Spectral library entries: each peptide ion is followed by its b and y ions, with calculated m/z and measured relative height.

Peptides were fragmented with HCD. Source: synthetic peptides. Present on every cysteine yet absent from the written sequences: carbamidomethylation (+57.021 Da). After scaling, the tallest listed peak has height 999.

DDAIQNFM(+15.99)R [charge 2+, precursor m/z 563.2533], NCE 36
175.119 | 146 y1
231.061 | 999 b2
302.098 | 731 b3
322.154 | 49 y2
415.182 | 37 b4
469.223 | 85 y3
583.266 | 280 y4
711.324 | 451 y5
824.408 | 110 y6
895.445 | 37 y7

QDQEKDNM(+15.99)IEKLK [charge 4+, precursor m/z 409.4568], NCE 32
147.113 | 679 y1
194.650 | 40 y3++
244.093 | 320 b2
260.197 | 629 y2
315.713 | 60 y5++
378.878 | 30 y9+++
388.292 | 380 y3
429.683 | 40 b7++
446.252 | 70 y7++
464.578 | 40 y11+++
503.766 | 160 y8++
517.334 | 999 y4
567.813 | 110 y9++
630.419 | 450 y5
632.334 | 40 y10++
777.454 | 40 y6
858.359 | 30 b7
1006.524 | 30 y8

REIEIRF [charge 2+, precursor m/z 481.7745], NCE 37
166.086 | 452 y1
286.151 | 71 b2
322.187 | 24 y2
399.235 | 262 b3
435.271 | 333 y3
528.278 | 999 b4
564.314 | 95 y4
641.362 | 357 b5
677.398 | 166 y5
806.441 | 166 y6

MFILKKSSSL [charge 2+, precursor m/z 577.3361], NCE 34
132.102 | 90 y1
219.134 | 140 y2
279.116 | 999 b2
381.740 | 60 y7++
392.200 | 280 b3
393.198 | 40 y4
438.282 | 270 y8++
505.284 | 30 b4
511.816 | 310 y9++
521.293 | 480 y5
649.388 | 579 y6
761.474 | 30 b6
762.472 | 829 y7
875.556 | 470 y8
1022.624 | 130 y9

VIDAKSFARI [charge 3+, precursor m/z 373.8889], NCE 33
213.160 | 90 b2
328.187 | 20 b3
359.240 | 70 y3
361.221 | 260 y6++
396.740 | 70 y7++
454.253 | 100 y8++
506.309 | 80 y4
593.341 | 140 y5
721.436 | 999 y6
792.473 | 390 y7
907.500 | 380 y8

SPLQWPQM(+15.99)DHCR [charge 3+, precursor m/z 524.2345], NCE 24
185.092 | 212 b2
298.176 | 151 b3
426.235 | 212 b4
472.209 | 61 y3
480.195 | 726 y7++
573.234 | 999 y8++
587.235 | 30 y4
612.314 | 121 b5
637.264 | 363 y9++
693.806 | 394 y10++
734.271 | 61 y5
742.332 | 30 y11++
959.382 | 151 y7

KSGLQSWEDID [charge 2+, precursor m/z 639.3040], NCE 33
134.045 | 130 y1
216.134 | 20 b2
247.129 | 180 y2
273.156 | 10 b3
362.156 | 10 y3
394.208 | 30 b7++
458.730 | 20 b8++
514.298 | 210 b5
516.243 | 40 b9++
601.330 | 200 b6
787.410 | 250 b7
916.452 | 120 b8
1031.479 | 999 b9
1144.563 | 20 b10

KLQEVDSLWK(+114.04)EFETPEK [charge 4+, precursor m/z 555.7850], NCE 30
147.113 | 340 y1
187.108 | 90 y3++
237.632 | 40 y4++
242.186 | 90 b2
276.155 | 60 y2
370.245 | 190 b3
373.208 | 859 y3
375.687 | 50 y6++
457.253 | 140 b8++
474.256 | 589 y4
499.287 | 649 b4
550.293 | 80 b9++
561.277 | 270 y8++
598.356 | 200 b5
603.298 | 340 y5
654.317 | 999 y9++
671.362 | 120 b10++
710.859 | 100 y10++
713.383 | 380 b6
735.883 | 80 b11++
750.367 | 360 y6
754.375 | 90 y11++
800.415 | 529 b7
811.888 | 100 y12++
879.409 | 410 y7
913.499 | 310 b8
1121.547 | 160 y8
1307.627 | 70 y9

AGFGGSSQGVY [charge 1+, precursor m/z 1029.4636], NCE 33
129.066 | 111 b2
182.081 | 638 y1
276.134 | 208 b3
281.150 | 166 y2
333.156 | 486 b4
338.171 | 139 y3
390.177 | 791 b5
466.230 | 402 y4
477.209 | 541 b6
564.241 | 555 b7
692.300 | 527 b8
749.321 | 999 b9
754.337 | 180 y8
848.390 | 555 b10

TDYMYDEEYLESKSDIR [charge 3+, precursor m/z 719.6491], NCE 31
175.119 | 90 y1
217.082 | 549 b2
288.203 | 999 y2
353.198 | 20 y6++
380.145 | 500 b3
403.230 | 40 y3
417.719 | 20 y7++
474.261 | 20 y8++
490.262 | 130 y4
511.186 | 50 b4
555.793 | 60 y9++
618.357 | 90 y5
620.314 | 80 y10++
684.836 | 180 y11++
705.389 | 290 y6
742.349 | 310 y12++
823.881 | 839 y13++
834.432 | 330 y7
889.401 | 460 y14++
947.516 | 290 y8
970.933 | 320 y15++
1028.446 | 50 y16++
1110.579 | 230 y9
1239.622 | 90 y10
1368.664 | 40 y11
1483.691 | 50 y12
1646.754 | 20 y13

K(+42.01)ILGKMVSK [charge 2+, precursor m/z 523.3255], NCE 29
147.113 | 260 y1
234.145 | 360 y2
284.197 | 440 b2
333.213 | 50 y3
381.731 | 20 y7++
397.281 | 120 b3
438.273 | 20 y8++
464.254 | 80 y4
582.397 | 50 b5
592.349 | 20 y5
649.370 | 330 y6
713.438 | 100 b6
762.454 | 999 y7
812.506 | 210 b7
875.538 | 130 y8
899.538 | 100 b8

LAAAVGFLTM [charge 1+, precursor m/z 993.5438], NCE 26
185.128 | 10 b2
251.106 | 130 y2
256.166 | 80 b3
327.203 | 330 b4
364.190 | 50 y3
426.271 | 380 b5
483.293 | 250 b6
511.258 | 50 y4
568.280 | 120 y5
630.361 | 999 b7
667.348 | 290 y6
738.385 | 110 y7
743.445 | 699 b8
809.423 | 70 y8
844.493 | 310 b9

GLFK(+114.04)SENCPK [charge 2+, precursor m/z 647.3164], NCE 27
147.113 | 90 y1
171.113 | 50 b2
244.166 | 200 y2
318.181 | 70 b3
404.196 | 70 y3
488.729 | 210 y7++
518.239 | 100 y4
560.319 | 170 b4
562.264 | 929 y8++
618.806 | 140 y9++
734.314 | 999 y6
976.452 | 470 y7
1050.467 | 110 b8
1123.520 | 220 y8

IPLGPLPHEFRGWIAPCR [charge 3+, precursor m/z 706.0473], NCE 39
175.119 | 999 y1
211.144 | 561 b2
381.250 | 79 b4
432.202 | 213 y3
503.239 | 180 y4
581.801 | 157 y9++
646.322 | 135 y10++
714.851 | 90 y11++
763.378 | 965 y12++
802.403 | 67 y6
819.920 | 112 y13++
859.424 | 685 y7
868.446 | 494 y14++
896.957 | 909 y15++
953.499 | 528 y16++
1002.025 | 112 y17++